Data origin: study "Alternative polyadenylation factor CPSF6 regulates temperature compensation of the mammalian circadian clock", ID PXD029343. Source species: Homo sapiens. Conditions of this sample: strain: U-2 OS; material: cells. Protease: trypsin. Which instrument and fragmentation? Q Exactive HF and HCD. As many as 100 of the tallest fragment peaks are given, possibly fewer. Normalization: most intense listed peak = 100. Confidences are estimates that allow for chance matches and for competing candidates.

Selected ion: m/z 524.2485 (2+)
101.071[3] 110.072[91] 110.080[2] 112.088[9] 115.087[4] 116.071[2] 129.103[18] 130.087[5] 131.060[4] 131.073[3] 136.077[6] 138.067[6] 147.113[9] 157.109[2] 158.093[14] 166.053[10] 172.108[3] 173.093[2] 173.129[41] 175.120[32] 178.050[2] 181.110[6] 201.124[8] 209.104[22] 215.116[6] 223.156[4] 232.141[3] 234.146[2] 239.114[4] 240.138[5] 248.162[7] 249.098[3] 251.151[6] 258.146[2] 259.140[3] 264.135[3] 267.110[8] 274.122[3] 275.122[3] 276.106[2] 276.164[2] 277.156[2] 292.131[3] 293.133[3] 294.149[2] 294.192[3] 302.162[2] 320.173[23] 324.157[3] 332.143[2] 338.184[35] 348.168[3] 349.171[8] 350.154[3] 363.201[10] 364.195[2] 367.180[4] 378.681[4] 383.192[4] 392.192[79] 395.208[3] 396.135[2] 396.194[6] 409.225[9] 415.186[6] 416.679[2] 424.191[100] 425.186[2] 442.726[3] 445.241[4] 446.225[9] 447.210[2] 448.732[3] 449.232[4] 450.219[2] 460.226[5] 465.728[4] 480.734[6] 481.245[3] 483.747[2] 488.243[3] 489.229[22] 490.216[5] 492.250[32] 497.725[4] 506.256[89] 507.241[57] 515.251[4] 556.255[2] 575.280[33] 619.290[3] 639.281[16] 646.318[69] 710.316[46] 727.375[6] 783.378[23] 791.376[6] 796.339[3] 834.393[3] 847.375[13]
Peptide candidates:
  SLHAM(+15.99)ESTR, probability 99%
Matched intensity: 63% | Cleavages seen: 8 of 8 | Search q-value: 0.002 | Protein match: Structural maintenance of chromosomes protein 3 (SMC3, Q9UQE7) | Protein positions: 766-774 | Observed mass: 1046.482 Da | Specificity: one end was not made by the enzyme | Stretches of unproven order: none
Fragment matches: 175.120 = y1 | 276.164 = y2 | 363.201 = y3 | 492.250 = y4 | 639.281 = y5 | 710.316 = y6 | 847.375 = y7 | 424.191 = y7(2+) | 480.734 = y8(2+) | 201.124 = b2 | 338.184 = b3 | 409.225 = b4 | 556.255 = b5 | 157.109 = y1-H2O | 158.093 = y1-NH3 | 259.140 = y2-NH3 | 575.280 = y5-CH4SO | 646.318 = y6-CH4SO | 783.378 = y7-CH4SO | 392.192 = y7-CH4SO(2+) | 415.186 = y7-H2O(2+) | 448.732 = y8-CH4SO(2+) | 320.173 = b3-H2O | 173.129 = a2 | 515.251 = p-H2O(2+) | 181.110 = internal HA-CO | 209.104 = internal HA | 223.156 = internal LH-CO | 251.151 = internal LH | 110.072 = imm(H) | 112.088 = imm(R-NH3)